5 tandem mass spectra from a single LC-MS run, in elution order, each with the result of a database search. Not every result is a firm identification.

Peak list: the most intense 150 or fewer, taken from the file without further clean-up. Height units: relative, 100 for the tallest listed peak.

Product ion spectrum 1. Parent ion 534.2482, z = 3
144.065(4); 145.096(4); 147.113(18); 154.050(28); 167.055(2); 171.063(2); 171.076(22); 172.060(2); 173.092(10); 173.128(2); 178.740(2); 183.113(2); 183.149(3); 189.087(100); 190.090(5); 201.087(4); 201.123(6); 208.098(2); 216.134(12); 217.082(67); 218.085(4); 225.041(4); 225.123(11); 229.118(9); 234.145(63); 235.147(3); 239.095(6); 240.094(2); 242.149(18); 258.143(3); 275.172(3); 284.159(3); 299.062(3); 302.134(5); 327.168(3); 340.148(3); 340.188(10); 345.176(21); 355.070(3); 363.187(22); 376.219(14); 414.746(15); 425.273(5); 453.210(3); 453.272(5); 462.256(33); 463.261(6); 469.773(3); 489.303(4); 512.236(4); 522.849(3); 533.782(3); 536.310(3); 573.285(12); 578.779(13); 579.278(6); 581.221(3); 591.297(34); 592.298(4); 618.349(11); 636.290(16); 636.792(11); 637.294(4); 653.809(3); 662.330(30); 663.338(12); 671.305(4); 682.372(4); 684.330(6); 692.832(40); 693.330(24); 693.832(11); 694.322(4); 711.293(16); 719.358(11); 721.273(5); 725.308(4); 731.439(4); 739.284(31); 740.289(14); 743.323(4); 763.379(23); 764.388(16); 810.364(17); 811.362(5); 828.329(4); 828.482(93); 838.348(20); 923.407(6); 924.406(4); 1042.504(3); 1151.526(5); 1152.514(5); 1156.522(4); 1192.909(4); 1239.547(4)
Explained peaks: 147.11: y1 | 234.15: y2 | 363.19: y3 | 462.26: y4 | 591.30: y5 | 662.33: y6 | 763.38: y7 | 636.29: y12²⁺ | 692.83: y13²⁺ | 217.08: b2 | 581.22: b5 | 739.28: b7 | 838.35: b8 | 216.13: y2-H2O | 345.18: y3-H2O | 173.09: y3-H2O²⁺ | 573.29: y5-H2O | 721.27: b7-H2O | 189.09: a2 | 711.29: a7 | 810.36: a8 | 173.13: internal TV-CO | 183.11: internal TV-H2O | 201.09: internal AE | 201.12: internal TV | 229.12: internal EV | 258.14: internal GTV | 302.13: internal TAE | 190.09: a2 iso1 | 218.09: b2 iso1 | 235.15: y2 iso1 | 463.26: y4 iso1 | 592.30: y5 iso1 | 636.79: y12²⁺ iso1 | 637.29: y12²⁺ iso2 | 663.34: y6 iso1 | 693.33: y13²⁺ iso1 | 693.83: y13²⁺ iso2 | 740.29: b7 iso1 | 764.39: y7 iso1 | 811.36: a8 iso1
Candidate: SELDNGTVTAEVESK, carrying a sodium ion in place of a proton (+21.982 Da) at an undetermined site 90%

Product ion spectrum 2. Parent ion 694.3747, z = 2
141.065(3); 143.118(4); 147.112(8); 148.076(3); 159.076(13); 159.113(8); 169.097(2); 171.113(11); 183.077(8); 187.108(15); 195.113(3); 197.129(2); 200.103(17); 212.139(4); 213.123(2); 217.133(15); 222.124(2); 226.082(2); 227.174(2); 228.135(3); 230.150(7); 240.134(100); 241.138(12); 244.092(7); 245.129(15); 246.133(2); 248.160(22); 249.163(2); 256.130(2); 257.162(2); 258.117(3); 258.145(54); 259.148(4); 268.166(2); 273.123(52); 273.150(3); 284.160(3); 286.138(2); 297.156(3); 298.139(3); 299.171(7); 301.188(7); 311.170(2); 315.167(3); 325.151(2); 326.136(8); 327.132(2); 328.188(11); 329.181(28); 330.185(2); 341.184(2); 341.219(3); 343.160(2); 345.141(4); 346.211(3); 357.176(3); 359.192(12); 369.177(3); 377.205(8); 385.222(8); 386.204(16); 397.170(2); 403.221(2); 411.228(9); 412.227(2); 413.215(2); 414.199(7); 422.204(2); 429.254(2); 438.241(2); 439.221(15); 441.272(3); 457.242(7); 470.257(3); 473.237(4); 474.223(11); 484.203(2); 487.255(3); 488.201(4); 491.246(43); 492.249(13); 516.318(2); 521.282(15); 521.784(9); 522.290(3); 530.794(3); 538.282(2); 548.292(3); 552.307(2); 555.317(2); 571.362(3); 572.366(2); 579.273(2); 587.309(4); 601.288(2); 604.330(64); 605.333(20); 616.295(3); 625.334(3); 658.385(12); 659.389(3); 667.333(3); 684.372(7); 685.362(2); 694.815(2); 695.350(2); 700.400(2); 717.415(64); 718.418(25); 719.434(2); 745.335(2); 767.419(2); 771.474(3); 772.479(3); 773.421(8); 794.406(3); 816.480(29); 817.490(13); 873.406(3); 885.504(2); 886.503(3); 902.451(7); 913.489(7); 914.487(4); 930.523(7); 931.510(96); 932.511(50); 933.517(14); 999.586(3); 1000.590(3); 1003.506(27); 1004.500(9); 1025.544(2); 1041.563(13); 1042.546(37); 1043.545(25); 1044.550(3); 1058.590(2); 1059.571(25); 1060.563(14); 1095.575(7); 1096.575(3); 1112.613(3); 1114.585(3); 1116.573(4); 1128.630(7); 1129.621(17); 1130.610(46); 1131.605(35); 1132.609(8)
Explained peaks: 147.11: y1 | 248.16: y2 | 377.21: y3 | 491.25: y4 | 604.33: y5 | 717.42: y6 | 816.48: y7 | 931.51: y8 | 1059.57: y9 | 1130.61: y10 | 159.08: b2 | 258.15: b3 | 329.18: b4 | 457.24: b5 | 359.19: y3-H2O | 473.24: y4-H2O | 474.22: y4-NH3 | 587.31: y5-NH3 | 913.49: y8-H2O | 1041.56: y9-H2O | 1042.55: y9-NH3 | 521.28: y9-H2O²⁺ | 141.07: b2-H2O | 240.13: b3-H2O | 311.17: b4-H2O | 230.15: a3 | 301.19: a4 | 685.36: parent-H2O²⁺ | 143.12: internal VA-CO | 159.11: internal SV-CO | 169.10: internal SV-H2O | 171.11: internal VA | 187.11: internal SV | 200.10: internal AQ | 227.17: internal IL | 228.14: internal LN | 244.09: internal QN[Deamidated] | 299.17: internal VAQ | 327.13: internal NET-H2O | 328.19: internal N[Deamidated]VI | 341.22: internal ILN | 343.16: internal QN[Deamidated]V | 345.14: internal NET | 357.18: internal LNE | 386.20: internal SVAQ | 414.20: internal VAQN[Deamidated] | 441.27: internal N[Deamidated]VIL | 241.14: b3-H2O iso1 | 249.16: y2 iso1 | 259.15: b3 iso1 | 330.19: b4 iso1 | 492.25: y4 iso1 | 521.78: y9-H2O²⁺ iso1 | 522.29: y9-H2O²⁺ iso2 | 605.33: y5 iso1 | 718.42: y6 iso1 | 817.49: y7 iso1 | 914.49: y8-H2O iso1 | 932.51: y8 iso1 | 933.52: y8 iso2 | 1043.55: y9-NH3 iso1 | 1044.55: y9-NH3 iso2 | 1131.61: y10 iso1 | 1132.61: y10 iso2
Candidate: ASVAQN[Deamidated]VILNETK 99%

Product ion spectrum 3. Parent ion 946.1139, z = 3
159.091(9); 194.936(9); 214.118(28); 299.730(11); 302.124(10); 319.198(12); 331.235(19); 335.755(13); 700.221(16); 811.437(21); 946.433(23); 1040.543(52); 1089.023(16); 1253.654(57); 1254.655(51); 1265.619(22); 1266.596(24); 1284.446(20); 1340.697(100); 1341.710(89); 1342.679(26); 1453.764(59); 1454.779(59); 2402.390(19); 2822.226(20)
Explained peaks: 331.24: y3 | 811.44: y7 | 1040.54: y9 | 1253.65: y12 | 1340.70: y13 | 1453.76: y14 | 214.12: b2 | 1254.66: y12 iso1 | 1341.71: y13 iso1 | 1454.78: y14 iso1
Candidate: VNTTNEM[Oxidation]DTEMVISGGVTQHVEDLAK via the M+2 peak 55%; alternatively VNTTNEMDTEM[Oxidation]VISGGVTQHVEDLAK via the M+2 peak 35%

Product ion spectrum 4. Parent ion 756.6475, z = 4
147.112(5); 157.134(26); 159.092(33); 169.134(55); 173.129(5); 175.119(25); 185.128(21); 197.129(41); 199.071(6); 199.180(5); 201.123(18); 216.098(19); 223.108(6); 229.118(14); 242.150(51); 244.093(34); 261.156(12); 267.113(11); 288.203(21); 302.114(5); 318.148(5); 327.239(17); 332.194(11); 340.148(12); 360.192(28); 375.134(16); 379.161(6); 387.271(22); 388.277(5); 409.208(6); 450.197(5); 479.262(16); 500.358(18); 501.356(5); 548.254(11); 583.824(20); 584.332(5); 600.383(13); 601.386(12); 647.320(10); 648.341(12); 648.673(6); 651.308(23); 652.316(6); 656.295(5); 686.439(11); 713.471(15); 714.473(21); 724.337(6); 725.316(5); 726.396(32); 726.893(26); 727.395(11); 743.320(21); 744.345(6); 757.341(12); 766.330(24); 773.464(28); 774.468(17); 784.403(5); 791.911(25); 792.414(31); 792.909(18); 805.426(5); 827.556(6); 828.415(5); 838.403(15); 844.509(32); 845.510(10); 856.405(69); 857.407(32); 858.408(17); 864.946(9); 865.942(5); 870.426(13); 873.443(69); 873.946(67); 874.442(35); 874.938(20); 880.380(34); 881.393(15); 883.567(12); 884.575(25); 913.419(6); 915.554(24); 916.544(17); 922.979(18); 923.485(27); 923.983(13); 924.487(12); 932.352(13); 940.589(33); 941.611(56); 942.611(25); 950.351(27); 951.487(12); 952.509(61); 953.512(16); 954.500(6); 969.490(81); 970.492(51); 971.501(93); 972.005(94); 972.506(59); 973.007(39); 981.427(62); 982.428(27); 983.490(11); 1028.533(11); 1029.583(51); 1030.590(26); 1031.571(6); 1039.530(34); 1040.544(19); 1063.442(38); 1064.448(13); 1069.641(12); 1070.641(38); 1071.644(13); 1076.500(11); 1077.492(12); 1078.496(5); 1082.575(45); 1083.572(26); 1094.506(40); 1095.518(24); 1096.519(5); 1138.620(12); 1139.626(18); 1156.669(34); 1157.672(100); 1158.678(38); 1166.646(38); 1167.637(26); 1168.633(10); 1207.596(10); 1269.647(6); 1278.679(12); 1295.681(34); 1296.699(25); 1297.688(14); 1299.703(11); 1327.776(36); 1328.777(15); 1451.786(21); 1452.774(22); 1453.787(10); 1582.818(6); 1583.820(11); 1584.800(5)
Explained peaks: 175.12: y1 | 288.20: y2 | 387.27: y3 | 500.36: y4 | 686.44: y5 | 773.46: y6 | 844.51: y7 | 915.55: y8 | 1029.58: y9 | 1166.65: y10 | 583.82: y10²⁺ | 1295.68: y11 | 648.34: y11²⁺ | 1451.79: y13 | 726.40: y13²⁺ | 1582.82: y14 | 791.91: y14²⁺ | 873.44: y15²⁺ | 922.98: y16²⁺ | 971.50: y17²⁺ | 656.30: b6 | 743.32: b7 | 856.41: b8 | 969.49: b9 | 1082.58: b10 | 1278.68: b12 | 864.95: b16²⁺ | 725.32: b7-H2O | 838.40: b8-H2O | 951.49: b9-H2O | 828.42: a8 | 360.19: internal PVY | 548.25: internal PVYMG | 647.32: internal PVYMGV | 159.09: imm(W) | 388.28: y3 iso1 | 501.36: y4 iso1 | 726.89: y13²⁺ iso1 | 727.40: y13²⁺ iso2 | 774.47: y6 iso1 | 792.41: y14²⁺ iso1 | 792.91: y14²⁺ iso2 | 845.51: y7 iso1 | 857.41: b8 iso1 | 858.41: b8 iso2 | 873.95: y15²⁺ iso1 | 874.44: y15²⁺ iso2 | 874.94: y15²⁺ iso3 | 923.49: y16²⁺ iso1 | 923.98: y16²⁺ iso2 | 924.49: y16²⁺ iso3 | 970.49: b9 iso1 | 972.01: y17²⁺ iso1 | 972.51: y17²⁺ iso2 | 973.01: y17²⁺ iso3 | 1030.59: y9 iso1 | 1083.57: b10 iso1 | 1583.82: y14 iso1
Candidate: VKD[Dehydrated]DSESLLLPVYMGVEHNAASWLVLR 35%; alternatively VKDD[Dehydrated]SESLLLPVYMGVEHNAASWLVLR 35%; alternatively VKDDSE[Dehydrated]SLLLPVYMGVEHNAASWLVLR 5%; alternatively VKDDS[Dehydrated]ESLLLPVYMGVEHNAASWLVLR 5%; alternatively something else 20%

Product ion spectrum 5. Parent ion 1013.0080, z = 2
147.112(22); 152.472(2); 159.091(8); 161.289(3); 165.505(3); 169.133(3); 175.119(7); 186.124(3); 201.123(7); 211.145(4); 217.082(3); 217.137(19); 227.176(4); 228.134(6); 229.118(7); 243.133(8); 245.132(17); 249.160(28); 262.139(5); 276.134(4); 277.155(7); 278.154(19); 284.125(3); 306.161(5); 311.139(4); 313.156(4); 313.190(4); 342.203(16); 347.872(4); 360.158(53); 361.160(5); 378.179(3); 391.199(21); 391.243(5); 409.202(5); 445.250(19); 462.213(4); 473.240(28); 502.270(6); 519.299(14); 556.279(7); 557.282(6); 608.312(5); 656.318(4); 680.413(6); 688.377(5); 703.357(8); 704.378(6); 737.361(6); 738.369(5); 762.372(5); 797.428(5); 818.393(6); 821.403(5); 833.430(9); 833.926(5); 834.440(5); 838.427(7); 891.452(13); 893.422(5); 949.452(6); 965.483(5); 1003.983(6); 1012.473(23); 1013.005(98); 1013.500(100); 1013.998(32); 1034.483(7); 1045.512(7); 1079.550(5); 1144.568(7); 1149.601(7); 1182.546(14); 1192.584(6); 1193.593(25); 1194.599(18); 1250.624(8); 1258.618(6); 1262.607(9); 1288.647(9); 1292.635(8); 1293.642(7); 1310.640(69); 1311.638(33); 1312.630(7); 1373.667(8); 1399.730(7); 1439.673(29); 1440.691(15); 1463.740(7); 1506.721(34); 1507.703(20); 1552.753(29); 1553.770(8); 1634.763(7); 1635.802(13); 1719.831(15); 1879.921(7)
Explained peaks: 147.11: y1 | 278.15: y2 | 391.24: y3 | 519.30: y4 | 1288.65: y11 | 1439.67: y12 | 1552.75: y13 | 833.43: y14²⁺ | 245.13: b2 | 360.16: b3 | 473.24: b4 | 737.36: b6 | 1292.64: b11 | 1506.72: b13 | 1634.76: b14 | 502.27: y4-NH3 | 1045.51: b9-H2O | 1373.67: b12-H2O | 217.14: a2 | 445.25: a4 | 1003.98: parent-H2O²⁺ | 1013.01: parent²⁺ | 342.20: internal LDI | 361.16: b3 iso1 | 738.37: b6 iso1 | 833.93: y14²⁺ iso1 | 1013.50: parent²⁺ iso1 | 1014.00: parent²⁺ iso2 | 1293.64: b11 iso1 | 1553.77: y13 iso1
Candidate: MLDILEPTQQTVDQLMK with a sodium ion in place of a proton (+21.982 Da) (unlocalised) 90%

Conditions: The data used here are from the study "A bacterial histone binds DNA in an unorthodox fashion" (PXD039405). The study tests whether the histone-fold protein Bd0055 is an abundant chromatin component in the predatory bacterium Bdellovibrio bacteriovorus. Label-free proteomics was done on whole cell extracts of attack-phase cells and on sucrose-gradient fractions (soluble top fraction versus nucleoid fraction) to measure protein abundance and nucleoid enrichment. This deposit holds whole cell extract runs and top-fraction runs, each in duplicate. The sample: organism: Bdellovibrio bacteriovorus; material: cells; extract: whole cell extract; method: Q Exactive, HCD, 120 min gradient. enzyme=trypsin. Fragmentation type: HCD.